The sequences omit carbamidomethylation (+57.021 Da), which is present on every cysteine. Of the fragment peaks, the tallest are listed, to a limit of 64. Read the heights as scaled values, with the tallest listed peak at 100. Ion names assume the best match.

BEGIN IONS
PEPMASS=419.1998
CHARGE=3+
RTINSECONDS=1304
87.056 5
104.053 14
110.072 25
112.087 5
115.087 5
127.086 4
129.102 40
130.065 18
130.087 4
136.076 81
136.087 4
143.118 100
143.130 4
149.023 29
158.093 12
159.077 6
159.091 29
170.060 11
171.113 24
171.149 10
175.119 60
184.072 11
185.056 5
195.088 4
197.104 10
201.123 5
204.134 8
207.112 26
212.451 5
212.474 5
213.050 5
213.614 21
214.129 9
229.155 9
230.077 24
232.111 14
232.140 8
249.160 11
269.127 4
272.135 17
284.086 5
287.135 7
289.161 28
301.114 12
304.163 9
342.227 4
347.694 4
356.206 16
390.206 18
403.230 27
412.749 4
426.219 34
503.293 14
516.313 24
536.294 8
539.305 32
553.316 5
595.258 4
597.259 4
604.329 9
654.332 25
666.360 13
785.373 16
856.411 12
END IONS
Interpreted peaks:
imm N 87.056
imm M 104.053
imm H 110.072
imm R-NH3 112.087
a2 143.118
y1-NH3 158.093
b2 171.113
y1 175.119
internal HG 195.088
y4++ 213.614
internal ND 230.077
y2 232.140
y3-NH3 272.135
y3 289.161
internal NDA 301.114
y4 426.219
y5 539.305
y6 654.332
y7 785.373
y8 856.411
Assignment: AVNDAMDIHGGR
Match probability: 99%
Runners-up: none found
Mods: none
Molecular formula: C50H82N18O18S
Precursor mass error: +0.0 ppm
Intensity explained: 47%
Observed mass: 1254.578 Da
Residues the ladder does not order: A1-V2, N3-D4
Probable co-eluting peptide: GRKPNWLVER (3+), giving b2 214.129, y2 304.163, b3 342.227, y3 403.230, y4 516.313, b5 553.316

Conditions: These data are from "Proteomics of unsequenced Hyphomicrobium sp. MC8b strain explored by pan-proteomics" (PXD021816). Sample from Hyphomicrobium sp. MC8b. Conditions of this sample: strain: MC8b; material: cells; medium: mineral minimal medium; time: exponential phase; genome: PRJEB40967. Digestion of the proteins employed trypsin. Tandem mass spectra were obtained on Q Exactive HF.